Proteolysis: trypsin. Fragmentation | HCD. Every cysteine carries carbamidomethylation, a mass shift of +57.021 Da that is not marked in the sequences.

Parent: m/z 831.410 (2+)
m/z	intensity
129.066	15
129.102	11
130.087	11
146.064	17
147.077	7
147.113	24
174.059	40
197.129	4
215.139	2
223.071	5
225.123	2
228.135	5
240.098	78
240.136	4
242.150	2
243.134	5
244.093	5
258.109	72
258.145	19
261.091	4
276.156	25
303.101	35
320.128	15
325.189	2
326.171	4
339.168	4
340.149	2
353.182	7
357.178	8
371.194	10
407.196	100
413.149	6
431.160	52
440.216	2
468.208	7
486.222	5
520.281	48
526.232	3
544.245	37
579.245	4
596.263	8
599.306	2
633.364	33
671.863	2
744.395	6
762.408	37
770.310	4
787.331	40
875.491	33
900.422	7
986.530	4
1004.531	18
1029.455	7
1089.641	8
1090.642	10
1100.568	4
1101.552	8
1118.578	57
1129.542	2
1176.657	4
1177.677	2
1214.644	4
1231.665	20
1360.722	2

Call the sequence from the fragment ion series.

Precursor m/z 831.410, charge 2+, neutral mass 1660.805 Da.

We read the y series from the C-terminus, starting from water plus a proton (19.018):
y1 147.113: +128.095 = K
y2 276.156: +129.043 = E
y3 407.196: +131.040 = M
y4 520.281: +113.085 = L/I
y5 633.364: +113.083 = L/I
y6 762.408: +129.044 = E
y7 875.491: +113.083 = L/I
y8 1004.531: +129.040 = E
y9 1118.578: +114.047 = N
y10 1231.665: +113.087 = L/I
Mass difference, last y ion to MH+: 430.15 = residues left unassigned

b-ion ladder, read starting at the N-terminus, from a single proton (1.007):
b1 174.059: +173.052 = M with the terminal +42.01
b2 303.101: +129.042 = E
b3 431.160: +128.059 = Q
b4 544.245: +113.085 = L/I
b6 787.331: +243.086 = a mass that would fit D + Q, or E + N, or G + W
b7 900.422: +113.091 = L/I
b8 1029.455: +129.033 = E

Peptide match [Acetyl]-MEQLNELELLMEK; calc. mass 1660.805 Da. Telling L from I takes more than these masses.

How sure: firm
Marked peaks: y3 at 407.196 | internal EQ-H2O at 240.098 | internal EQ at 258.109 | y9 at 1118.578 | b3 at 431.160 | y4 at 520.281 | b1 at 174.059 | b6 at 787.331 | b4 at 544.245 | y6 at 762.408 | b2 at 303.101 | y5 at 633.364 | y7 at 875.491 | y2 at 276.156 | y1 at 147.113 | y10 at 1231.665 | y2-H2O at 258.145 | y8 at 1004.531 | a1 at 146.064 | y1-NH3 at 130.087 | y1-H2O at 129.102 | internal EQL at 371.194 | y9-NH3 at 1101.552 | internal LNE at 357.178 | internal EQL-H2O at 353.182 | b7 at 900.422 | b8 at 1029.455 | y6-H2O at 744.395 | b3-H2O at 413.149 | internal NE at 244.093 | internal LN at 228.135 | internal NELE at 486.222 | internal EL at 243.134 | b6-NH3 at 770.310 | internal LNE-H2O at 339.168 | y8-H2O at 986.530 | internal ME at 261.091 | y10-NH3 at 1214.644 | y9-H2O at 1100.568 | b4-H2O at 526.232 | internal QL at 242.150 | internal EL-CO at 215.139 | internal EL-H2O at 225.123